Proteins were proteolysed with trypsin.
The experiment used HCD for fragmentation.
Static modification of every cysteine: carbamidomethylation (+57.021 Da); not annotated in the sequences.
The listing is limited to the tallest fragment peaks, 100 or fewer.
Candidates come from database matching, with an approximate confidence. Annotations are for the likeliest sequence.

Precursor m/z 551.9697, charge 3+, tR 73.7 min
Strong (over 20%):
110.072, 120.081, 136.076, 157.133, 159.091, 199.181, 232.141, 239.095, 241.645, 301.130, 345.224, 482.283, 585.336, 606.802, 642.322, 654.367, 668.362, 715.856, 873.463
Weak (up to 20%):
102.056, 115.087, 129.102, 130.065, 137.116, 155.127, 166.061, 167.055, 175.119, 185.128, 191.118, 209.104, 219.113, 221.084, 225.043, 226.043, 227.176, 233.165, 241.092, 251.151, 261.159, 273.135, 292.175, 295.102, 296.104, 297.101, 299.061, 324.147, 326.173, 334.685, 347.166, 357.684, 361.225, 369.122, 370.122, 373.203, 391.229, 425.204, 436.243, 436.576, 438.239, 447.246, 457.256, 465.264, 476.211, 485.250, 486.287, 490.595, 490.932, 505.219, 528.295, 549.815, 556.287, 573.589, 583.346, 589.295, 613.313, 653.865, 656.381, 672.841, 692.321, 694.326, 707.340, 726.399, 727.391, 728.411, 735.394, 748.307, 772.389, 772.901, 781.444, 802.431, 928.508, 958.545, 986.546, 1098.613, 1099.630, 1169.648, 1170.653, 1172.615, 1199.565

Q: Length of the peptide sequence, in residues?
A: It contains 14 residues.

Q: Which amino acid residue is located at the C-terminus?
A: R, that is, arginine.

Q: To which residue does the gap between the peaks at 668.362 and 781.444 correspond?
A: The two peaks differ by 113.082; this matches leucine or isoleucine (L/I), residue mass 113.084.

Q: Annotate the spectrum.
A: 110.072 (imm H), 120.081 (imm F), 136.076 (imm Y), 157.133 (a_2), 159.091 (imm W), 175.119 (y_1), 185.128 (b_2), 209.104 (internal-HA), 232.141 (y_2), 233.165 (internal-LF-CO), 241.645 (y_4^2), 251.151 (internal-HI), 261.159 (internal-LF), 273.135 (internal-YH-CO), 301.130 (internal-YH), 324.147 (internal-WH), 326.173 (y_5-NH3^2), 334.685 (y_5^2), 345.224 (y_3), 391.229 (y_6^2), 436.243 (y_11^3), 436.576 (y_11^3 isotope), 457.256 (a_4), 482.283 (y_4), 485.250 (b_4), 490.595 (y_12^3), 490.932 (y_12^3 isotope), 528.295 (a_5), 549.815 (y_9^2), 556.287 (b_5), 585.336 (y_10^2), 613.313 (b_6), 653.865 (y_11^2), 668.362 (y_5), 726.399 (b_7), 735.394 (y_12^2), 781.444 (y_6), 873.463 (b_8), 928.508 (y_7), 958.545 (a_9), 986.546 (b_9), 1098.613 (y_9), 1169.648 (y_10), 1170.653 (y_10 isotope), 1172.615 (b_10)

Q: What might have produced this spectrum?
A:
#1 ALYHAGLFLWHIGR, probability 0.99